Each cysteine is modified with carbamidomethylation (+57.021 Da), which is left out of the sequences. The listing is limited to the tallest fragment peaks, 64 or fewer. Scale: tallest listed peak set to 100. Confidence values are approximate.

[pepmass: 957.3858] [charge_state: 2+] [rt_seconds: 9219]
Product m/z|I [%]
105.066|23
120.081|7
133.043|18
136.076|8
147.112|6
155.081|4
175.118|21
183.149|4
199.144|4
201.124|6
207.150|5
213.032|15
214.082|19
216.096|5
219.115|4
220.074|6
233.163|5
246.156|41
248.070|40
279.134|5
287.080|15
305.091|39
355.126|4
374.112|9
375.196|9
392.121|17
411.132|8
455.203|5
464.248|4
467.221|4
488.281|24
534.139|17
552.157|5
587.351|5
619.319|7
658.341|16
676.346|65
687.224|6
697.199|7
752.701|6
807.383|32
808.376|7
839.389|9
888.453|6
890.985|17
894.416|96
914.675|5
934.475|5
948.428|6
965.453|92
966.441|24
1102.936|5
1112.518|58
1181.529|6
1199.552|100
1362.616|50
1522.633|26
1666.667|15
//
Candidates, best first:
1. SCGSCYSFASMGMLEAR, probability 99%
Monoisotopic mass: 1912.7576 Da; Share of listed intensity explained: 79%; Cleavages seen: 15 of 16; Taxon: Homo sapiens; Order taken from the database: S1-C2
Matched peaks: 175.118 -> y1, 246.156 -> y2, 375.196 -> y3, 488.281 -> y4, 619.319 -> y5, 676.346 -> y6, 807.383 -> y7, 894.416 -> y8, 965.453 -> y9, 1112.518 -> y10, 1199.552 -> y11, 1362.616 -> y12, 1522.633 -> y13, 248.070 -> b2, 305.091 -> b3, 392.121 -> b4, 552.157 -> b5, 658.341 -> y6-H2O, 948.428 -> y9-NH3, 1181.529 -> y11-H2O, 287.080 -> b3-H2O, 374.112 -> b4-H2O, 534.139 -> b5-H2O, 697.199 -> b6-H2O, 220.074 -> a2, 219.115 -> FA internal, 411.132 -> SCY internal, 120.081 -> F immonium, 133.043 -> C(cam) immonium, 136.076 -> Y immonium

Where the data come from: Species: Homo sapiens. Acquired with HCD fragmentation.